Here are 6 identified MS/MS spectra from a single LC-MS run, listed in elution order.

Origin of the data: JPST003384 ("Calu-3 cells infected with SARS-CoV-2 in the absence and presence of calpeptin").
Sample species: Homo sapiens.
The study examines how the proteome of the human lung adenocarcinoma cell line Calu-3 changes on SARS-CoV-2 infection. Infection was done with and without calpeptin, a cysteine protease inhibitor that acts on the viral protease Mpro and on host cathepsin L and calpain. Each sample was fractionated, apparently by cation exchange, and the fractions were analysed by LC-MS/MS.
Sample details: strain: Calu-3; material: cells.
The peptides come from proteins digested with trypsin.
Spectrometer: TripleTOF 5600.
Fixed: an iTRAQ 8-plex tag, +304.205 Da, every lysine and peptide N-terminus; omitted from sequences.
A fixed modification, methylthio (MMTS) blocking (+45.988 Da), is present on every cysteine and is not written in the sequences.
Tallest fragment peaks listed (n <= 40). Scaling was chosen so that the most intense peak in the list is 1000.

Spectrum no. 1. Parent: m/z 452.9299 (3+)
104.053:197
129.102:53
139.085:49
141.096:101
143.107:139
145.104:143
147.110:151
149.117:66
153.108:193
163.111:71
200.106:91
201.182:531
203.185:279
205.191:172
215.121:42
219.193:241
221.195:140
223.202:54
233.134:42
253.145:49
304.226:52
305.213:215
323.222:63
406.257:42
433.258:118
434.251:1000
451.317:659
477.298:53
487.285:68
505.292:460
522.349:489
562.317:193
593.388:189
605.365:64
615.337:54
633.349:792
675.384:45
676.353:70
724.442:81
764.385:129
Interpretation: EAQMAAK
ID confidence: 0.99
Theoretical neutral mass: 1355.7692 Da | Mass error: -1.0 ppm | Intensity explained: 59% | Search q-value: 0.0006 | Protein match: Stathmin (STMN1, P16949) | Taxon: Homo sapiens
What each peak is: 104.05: M immonium; 305.21: tag ion; 406.26: a1; 434.25: b1; 451.32: y1; 477.30: a2; 487.29: b2-H2O; 505.29: b2; 522.35: y2; 593.39: y3; 605.37: a3; 615.34: b3-H2O; 633.35: b3; 724.44: y4; 764.39: b4

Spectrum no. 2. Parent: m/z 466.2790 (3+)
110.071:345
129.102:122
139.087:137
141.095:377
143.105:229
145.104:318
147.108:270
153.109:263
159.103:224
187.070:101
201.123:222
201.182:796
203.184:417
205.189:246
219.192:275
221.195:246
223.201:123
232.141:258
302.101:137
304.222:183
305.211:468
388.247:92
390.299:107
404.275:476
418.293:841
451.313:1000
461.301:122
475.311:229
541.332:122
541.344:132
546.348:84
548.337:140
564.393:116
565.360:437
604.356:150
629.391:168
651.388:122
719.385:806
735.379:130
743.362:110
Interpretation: LGEDLNK
ID confidence: 0.99
Theoretical neutral mass: 1395.8183 Da | Mass error: -2.2 ppm | Intensity explained: 37% | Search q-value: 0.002 | Protein match: Cytoplasmic dynein 1 heavy chain 1 (DYNC1H1, Q14204) | Taxon: Homo sapiens
What each peak is: 305.21: tag ion; 390.30: a1; 418.29: b1; 451.31: y1; 475.31: b2; 548.34: y2-NH3; 565.36: y2; 604.36: b3; 719.39: b4

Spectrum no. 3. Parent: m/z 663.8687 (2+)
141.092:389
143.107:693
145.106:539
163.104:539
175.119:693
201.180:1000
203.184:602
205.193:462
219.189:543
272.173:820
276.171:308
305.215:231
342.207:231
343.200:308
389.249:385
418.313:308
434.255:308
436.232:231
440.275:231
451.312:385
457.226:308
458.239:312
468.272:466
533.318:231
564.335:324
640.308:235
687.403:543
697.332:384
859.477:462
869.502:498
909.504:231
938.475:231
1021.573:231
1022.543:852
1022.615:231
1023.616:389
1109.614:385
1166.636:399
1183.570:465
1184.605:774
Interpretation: YGDGIQLTR
ID confidence: 0.98
Theoretical neutral mass: 1325.7246 Da | Mass error: -1.3 ppm | Intensity explained: 19% | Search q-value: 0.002 | Protein match: Desmoplakin (DSP, P15924) | Taxon: Homo sapiens
What each peak is: 175.12: y1; 276.17: y2; 389.25: y3; 440.28: a1; 468.27: b1; 687.40: y6; 859.48: y8; 938.48: b6

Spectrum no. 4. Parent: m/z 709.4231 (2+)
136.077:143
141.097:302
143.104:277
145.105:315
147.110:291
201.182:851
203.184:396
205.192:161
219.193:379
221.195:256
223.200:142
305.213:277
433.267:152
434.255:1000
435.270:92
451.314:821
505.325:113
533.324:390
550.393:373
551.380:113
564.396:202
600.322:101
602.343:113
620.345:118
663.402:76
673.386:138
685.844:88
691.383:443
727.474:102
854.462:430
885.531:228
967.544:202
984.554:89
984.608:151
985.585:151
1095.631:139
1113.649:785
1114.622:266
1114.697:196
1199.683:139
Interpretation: EVSAYIK
ID confidence: 0.99
Theoretical neutral mass: 1416.8438 Da | Mass error: -8.6 ppm | Intensity explained: 45% | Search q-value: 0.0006 | Protein match: Elongation factor 1-alpha 2 (EEF1A2, Q05639) | Taxon: Homo sapiens
What each peak is: 136.08: Y immonium; 305.21: tag ion; 434.26: b1; 451.31: y1; 505.33: a2; 533.32: b2; 564.40: y2; 602.34: b3-H2O; 620.35: b3; 663.40: a4; 673.39: b4-H2O; 691.38: b4; 727.47: y3; 854.46: b5; 885.53: y5; 967.54: b6; 984.61: y6

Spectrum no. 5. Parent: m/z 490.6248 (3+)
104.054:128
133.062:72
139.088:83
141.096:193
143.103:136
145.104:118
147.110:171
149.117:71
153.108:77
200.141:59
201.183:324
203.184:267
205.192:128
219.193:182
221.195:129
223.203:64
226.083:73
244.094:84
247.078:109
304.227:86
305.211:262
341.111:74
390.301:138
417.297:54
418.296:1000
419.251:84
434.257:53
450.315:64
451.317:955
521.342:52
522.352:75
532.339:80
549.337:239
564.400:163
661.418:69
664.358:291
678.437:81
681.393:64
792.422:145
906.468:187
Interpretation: LMDQNLK
ID confidence: 0.99
Theoretical neutral mass: 1468.8533 Da | Mass error: -0.5 ppm | Intensity explained: 57% | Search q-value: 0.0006
What each peak is: 104.05: M immonium; 244.09: internal DQ; 305.21: tag ion; 390.30: a1; 418.30: b1; 451.32: y1; 521.34: a2; 549.34: b2; 564.40: y2; 661.42: y3-NH3; 664.36: b3; 678.44: y3; 792.42: b4; 906.47: b5

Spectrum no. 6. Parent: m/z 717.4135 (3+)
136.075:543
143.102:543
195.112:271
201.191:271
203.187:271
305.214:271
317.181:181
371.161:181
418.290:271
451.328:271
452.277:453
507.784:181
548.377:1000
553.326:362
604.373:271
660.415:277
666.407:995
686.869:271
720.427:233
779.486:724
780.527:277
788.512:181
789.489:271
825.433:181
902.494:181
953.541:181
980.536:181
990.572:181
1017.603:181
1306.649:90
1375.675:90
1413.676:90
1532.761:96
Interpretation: FTLLPPTSPGDTAPK
ID confidence: 0.90
Theoretical neutral mass: 2149.2244 Da | Mass error: -2.7 ppm | Intensity explained: 25% | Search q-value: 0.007 | Protein match: Mannosyl-oligosaccharide glucosidase (MOGS, Q13724) | Taxon: Homo sapiens
What each peak is: 452.28: b1; 553.33: b2; 666.41: b3; 779.49: b4